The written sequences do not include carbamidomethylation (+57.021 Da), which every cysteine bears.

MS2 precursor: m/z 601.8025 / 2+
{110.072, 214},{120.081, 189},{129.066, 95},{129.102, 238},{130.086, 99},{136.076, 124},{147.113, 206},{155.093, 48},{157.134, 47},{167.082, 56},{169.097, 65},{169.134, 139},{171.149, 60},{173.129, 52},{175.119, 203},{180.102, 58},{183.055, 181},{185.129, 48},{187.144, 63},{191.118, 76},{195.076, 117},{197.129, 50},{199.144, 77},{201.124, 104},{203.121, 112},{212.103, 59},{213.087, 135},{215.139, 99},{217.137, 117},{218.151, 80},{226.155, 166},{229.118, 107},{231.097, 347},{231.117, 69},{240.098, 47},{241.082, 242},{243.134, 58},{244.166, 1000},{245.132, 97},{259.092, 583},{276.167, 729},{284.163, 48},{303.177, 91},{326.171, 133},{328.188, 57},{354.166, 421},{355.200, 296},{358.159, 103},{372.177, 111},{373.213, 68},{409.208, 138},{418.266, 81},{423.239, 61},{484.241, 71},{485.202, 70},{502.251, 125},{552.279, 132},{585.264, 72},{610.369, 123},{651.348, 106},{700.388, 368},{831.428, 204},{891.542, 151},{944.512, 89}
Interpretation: EELMVVEEPK (99%)
Formula: C52H87N11O19S; Intensity explained: 58%; Observed mass: 1201.590 Da
Ions assigned:
{110.072, 214} none,{120.081, 189} none,{129.066, 95} none,{129.102, 238} y1-H2O,{130.086, 99} y1-NH3,{136.076, 124} none,{147.113, 206} y1,{155.093, 48} none,{157.134, 47} none,{167.082, 56} none,{169.097, 65} none,{169.134, 139} none,{171.149, 60} int VV-CO,{173.129, 52} none,{175.119, 203} none,{180.102, 58} none,{183.055, 181} none,{185.129, 48} none,{187.144, 63} none,{191.118, 76} none,{195.076, 117} none,{197.129, 50} none,{199.144, 77} int VV,{201.124, 104} int VE-CO,{203.121, 112} int MV-CO,{212.103, 59} none,{213.087, 135} none,{215.139, 99} int EL-CO,{217.137, 117} int LM-CO,{218.151, 80} none,{226.155, 166} y2-H2O,{229.118, 107} int VE,{231.097, 347} a2,{231.117, 69} int MV,{240.098, 47} none,{241.082, 242} b2-H2O,{243.134, 58} int EL,{244.166, 1000} y2,{245.132, 97} int LM,{259.092, 583} b2,{276.167, 729} none,{284.163, 48} none,{303.177, 91} none,{326.171, 133} none,{328.188, 57} int VVE,{354.166, 421} b3-H2O,{355.200, 296} y3-H2O,{358.159, 103} int VEE,{372.177, 111} b3,{373.213, 68} none,{409.208, 138} none,{418.266, 81} none,{423.239, 61} none,{484.241, 71} y4-H2O,{485.202, 70} b4-H2O,{502.251, 125} y4,{552.279, 132} none,{585.264, 72} none,{610.369, 123} none,{651.348, 106} none,{700.388, 368} y6,{831.428, 204} y7,{891.542, 151} none,{944.512, 89} y8

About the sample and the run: Species in the dataset: Spodoptera frugiperda and Trichoplusia ni. Recorded for this sample: strain: Sf21; material: cells; extract: tryptic peptides, high pH reversed-phase prefractionated; method: MaxQuant Andromeda peak list, HCD FTMS. Digestion protease: trypsin. Fragments with a clear isotope pattern were recalculated as singly charged ions.